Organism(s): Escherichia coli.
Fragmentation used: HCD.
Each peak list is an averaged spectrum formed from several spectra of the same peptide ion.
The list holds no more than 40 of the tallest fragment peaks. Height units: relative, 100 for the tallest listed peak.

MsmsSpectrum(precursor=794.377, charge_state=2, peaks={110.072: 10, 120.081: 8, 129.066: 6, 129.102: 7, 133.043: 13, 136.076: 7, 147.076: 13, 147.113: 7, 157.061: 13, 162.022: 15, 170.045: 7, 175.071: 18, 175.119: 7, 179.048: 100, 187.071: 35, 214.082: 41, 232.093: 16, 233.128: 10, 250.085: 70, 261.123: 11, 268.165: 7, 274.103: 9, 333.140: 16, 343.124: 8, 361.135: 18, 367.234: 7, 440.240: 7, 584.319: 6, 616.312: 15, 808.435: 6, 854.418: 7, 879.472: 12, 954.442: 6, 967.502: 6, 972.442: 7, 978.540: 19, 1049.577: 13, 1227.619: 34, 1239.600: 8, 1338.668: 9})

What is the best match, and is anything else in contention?
SSGEPYITHPVAVAC[Carbamidomethyl] - 0.99

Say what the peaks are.
imm H at 110.072, imm C(cam) at 133.043, imm Y at 136.076, a2 at 147.076, b2-H2O at 157.061, b2 at 175.071, y1 at 179.048, int(GE) at 187.071, b3-H2O at 214.082, b3 at 232.093, int(PY-CO) at 233.128, y2 at 250.085, int(PY) at 261.123, int(PVA) at 268.165, int(SGE) at 274.103, a4 at 333.140, b4-H2O at 343.124, b4 at 361.135, int(PVAV) at 367.234, y6 at 616.312, y8 at 854.418, y9 at 967.502, b9 at 972.442, y11 at 1227.619, b12 at 1239.600, b13 at 1338.668

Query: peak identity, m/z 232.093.
Ion: b3. m/z: 232.093. Corresponds to the first 3 residues (SSG), charge 1+.

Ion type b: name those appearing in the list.
b2, b3, b4, b9, b12 and b13.